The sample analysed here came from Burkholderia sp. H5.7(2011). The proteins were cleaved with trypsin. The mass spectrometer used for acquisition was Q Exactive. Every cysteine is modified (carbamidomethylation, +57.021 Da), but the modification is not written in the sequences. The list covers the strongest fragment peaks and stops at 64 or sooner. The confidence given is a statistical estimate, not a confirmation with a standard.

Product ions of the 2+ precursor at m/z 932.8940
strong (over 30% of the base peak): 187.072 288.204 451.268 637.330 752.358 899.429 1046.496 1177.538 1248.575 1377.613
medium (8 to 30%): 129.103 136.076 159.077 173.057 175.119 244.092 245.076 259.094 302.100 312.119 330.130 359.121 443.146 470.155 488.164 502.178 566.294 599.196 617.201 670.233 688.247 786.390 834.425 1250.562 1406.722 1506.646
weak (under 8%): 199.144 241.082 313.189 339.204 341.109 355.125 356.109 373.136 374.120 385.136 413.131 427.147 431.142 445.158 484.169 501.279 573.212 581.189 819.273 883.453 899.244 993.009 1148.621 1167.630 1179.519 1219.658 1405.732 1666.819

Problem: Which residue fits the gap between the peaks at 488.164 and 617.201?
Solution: The step is 129.037; glutamate (E) has residue mass 129.043 and matches it.

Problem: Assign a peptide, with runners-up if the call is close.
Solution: DAGDEEAMFFDADYIR
Match probability: 0.99

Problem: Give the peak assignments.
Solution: 175.119 (y1); 288.204 (y2); 451.268 (y3); 566.294 (y4); 637.330 (y5); 752.358 (y6); 899.429 (y7); 1046.496 (y8); 1177.538 (y9); 1248.575 (y10); 1377.613 (y11); 1506.646 (y12); 187.072 (b2); 244.092 (b3); 359.121 (b4); 488.164 (b5); 617.201 (b6); 688.247 (b7); 341.109 (b4-H2O); 470.155 (b5-H2O); 599.196 (b6-H2O); 670.233 (b7-H2O); 159.077 (a2); 173.057 (int. GD); 241.082 (int. EE-H2O); 245.076 (int. DE); 259.094 (int. EE); 302.100 (int. GDE); 312.119 (int. EEA-H2O); 330.130 (int. EEA); 356.109 (int. DEE-H2O); 373.136 (int. AGDE); 374.120 (int. DEE); 431.142 (int. GDEE); 445.158 (int. DEEA); 136.076 (immonium Y)

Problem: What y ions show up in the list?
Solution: y1, y2, y3, y4, y5, y6, y7, y8, y9, y10, y11 and y12.

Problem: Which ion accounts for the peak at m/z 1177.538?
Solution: The ion y9 accounts for m/z 1177.538: the last 9 residues (MFFDADYIR), charge 1+.